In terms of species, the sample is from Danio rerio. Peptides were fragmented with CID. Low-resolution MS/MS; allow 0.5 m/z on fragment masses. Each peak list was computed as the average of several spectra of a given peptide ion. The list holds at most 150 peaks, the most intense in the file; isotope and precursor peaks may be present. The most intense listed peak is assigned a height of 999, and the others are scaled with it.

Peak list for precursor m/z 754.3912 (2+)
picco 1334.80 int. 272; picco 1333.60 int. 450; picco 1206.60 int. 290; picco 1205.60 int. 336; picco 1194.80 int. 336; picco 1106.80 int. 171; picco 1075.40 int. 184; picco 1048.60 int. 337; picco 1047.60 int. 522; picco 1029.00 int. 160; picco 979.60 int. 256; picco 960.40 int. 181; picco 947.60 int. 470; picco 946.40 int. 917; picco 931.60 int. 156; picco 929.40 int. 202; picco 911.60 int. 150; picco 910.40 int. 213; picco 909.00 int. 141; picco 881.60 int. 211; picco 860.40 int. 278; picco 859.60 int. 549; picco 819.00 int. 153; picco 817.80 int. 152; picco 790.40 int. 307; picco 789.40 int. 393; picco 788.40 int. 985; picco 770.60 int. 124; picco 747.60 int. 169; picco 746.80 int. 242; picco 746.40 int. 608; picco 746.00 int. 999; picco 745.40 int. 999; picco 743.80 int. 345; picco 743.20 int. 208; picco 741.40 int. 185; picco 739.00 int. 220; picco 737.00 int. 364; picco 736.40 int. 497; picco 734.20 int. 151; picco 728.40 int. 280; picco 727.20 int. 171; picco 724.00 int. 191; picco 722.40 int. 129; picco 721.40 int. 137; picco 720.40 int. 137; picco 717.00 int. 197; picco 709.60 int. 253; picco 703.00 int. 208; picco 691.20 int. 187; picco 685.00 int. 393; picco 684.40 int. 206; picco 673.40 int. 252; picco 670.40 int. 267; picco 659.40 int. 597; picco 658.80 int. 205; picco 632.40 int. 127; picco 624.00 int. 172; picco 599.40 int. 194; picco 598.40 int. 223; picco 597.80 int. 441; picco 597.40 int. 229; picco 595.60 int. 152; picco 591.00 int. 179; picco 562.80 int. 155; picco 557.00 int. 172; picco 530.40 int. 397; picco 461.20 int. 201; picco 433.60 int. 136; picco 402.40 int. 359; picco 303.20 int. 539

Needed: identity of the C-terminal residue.
Arginine, R.

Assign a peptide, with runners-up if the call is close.
SLLFTSAEEQVQR [0.99]

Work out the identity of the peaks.
745.40 p-H2O 2+, 788.40 y6, 946.40 y8, 659.40 y5, 859.60 y7, 303.20 y2, 1047.60 y9, 947.60 y8 M+1, 1333.60 b12, 597.80 y10 2+, 530.40 y4, 789.40 y6 M+1, 402.40 y3, 1048.60 y9 M+1, 1194.80 y10, 1205.60 b11, 1206.60 b11 M+1, 860.40 y7 M+1, 929.40 y8-NH3, 461.20 b4, 960.40 b9-H2O, 720.40 b7

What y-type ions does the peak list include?
y2, y3, y4, y5, y6, y7, y8, y9 and y10.

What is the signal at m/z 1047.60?
The ion observed at m/z 1047.60 is y9. It represents the last 9 residues (TSAEEQVQR), charge 1+.

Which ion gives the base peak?
m/z 745.40 is labelled p-H2O 2+, which refers to the whole peptide after loss of water.

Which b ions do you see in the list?
b4, b7, b11 and b12.